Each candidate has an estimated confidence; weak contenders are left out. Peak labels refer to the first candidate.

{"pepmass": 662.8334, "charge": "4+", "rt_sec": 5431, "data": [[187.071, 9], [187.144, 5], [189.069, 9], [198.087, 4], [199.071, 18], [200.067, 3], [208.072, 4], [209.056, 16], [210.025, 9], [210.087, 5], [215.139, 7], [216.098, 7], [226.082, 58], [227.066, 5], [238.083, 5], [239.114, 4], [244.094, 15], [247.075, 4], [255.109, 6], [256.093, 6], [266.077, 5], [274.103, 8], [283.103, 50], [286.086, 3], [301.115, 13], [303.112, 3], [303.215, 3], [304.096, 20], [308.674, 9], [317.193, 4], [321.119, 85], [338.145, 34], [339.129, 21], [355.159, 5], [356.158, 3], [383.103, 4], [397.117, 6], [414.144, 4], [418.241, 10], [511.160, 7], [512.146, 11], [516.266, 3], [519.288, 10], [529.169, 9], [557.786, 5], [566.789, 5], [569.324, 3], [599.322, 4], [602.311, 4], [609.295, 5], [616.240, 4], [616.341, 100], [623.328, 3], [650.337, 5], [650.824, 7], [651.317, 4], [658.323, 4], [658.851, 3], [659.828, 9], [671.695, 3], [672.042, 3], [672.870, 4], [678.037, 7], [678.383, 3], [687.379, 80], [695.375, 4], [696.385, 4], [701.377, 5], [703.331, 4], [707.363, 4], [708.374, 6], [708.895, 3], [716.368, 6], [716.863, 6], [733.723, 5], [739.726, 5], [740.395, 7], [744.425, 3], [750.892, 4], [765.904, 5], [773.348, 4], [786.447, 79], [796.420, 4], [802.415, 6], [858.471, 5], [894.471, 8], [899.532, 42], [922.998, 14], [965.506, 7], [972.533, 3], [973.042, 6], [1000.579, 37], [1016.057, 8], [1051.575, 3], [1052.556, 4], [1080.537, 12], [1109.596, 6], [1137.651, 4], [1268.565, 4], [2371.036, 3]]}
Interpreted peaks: y3 at 317.19, y4 at 418.24, y5 at 519.29, y6 at 616.34, y6^2+ at 308.67, y7 at 687.38, y8 at 786.45, y9 at 899.53, y10 at 1000.58, y11 at 1137.65, y11^2+ at 569.32, y16^2+ at 858.47, y17^2+ at 923.00, y18^2+ at 972.53, y19^2+ at 1016.06, y20^2+ at 1051.58, y20^3+ at 701.38, y21^3+ at 739.73, y23^3+ at 802.42, b2 at 244.09, b3 at 301.12, y6-NH3 at 599.32, b2-H2O at 226.08, b2-NH3 at 227.07, b3-H2O at 283.10, b4-H2O at 414.14, b5-H2O at 529.17, a2 at 216.10, precursor-H2O^4+ at 658.32, DA internal at 187.07, TL-CO internal at 187.14, GM internal at 189.07, TL internal at 215.14, HT internal at 239.11, MD internal at 247.08, DAS-H2O internal at 256.09, DAS internal at 274.10, NGM internal at 303.11, GMD internal at 304.10, y18^2+ 13C at 973.04
Possible identities:
- ENGMDASVEDRPPLHTLVAPTTAAR, 99%
Modifications: none | Theoretical neutral mass: 2647.3024 Da | Mass error: +0.8 ppm | Explained intensity: 60% | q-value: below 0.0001 | Protein: Uncharacterized protein (LtaPh_1503300, A0A640KHI2) | Location: 702-726 | Organism: Leishmania tarentolae | Stretches of unproven order: E1-N2, D10-L14, A23-R25

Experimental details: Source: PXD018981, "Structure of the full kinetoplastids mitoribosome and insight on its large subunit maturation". Organisms in this study: Leishmania tarentolae and Trypanosoma cruzi cruzi. Digestion enzyme: trypsin. Precursors were fragmented using HCD; instrument: Q Exactive.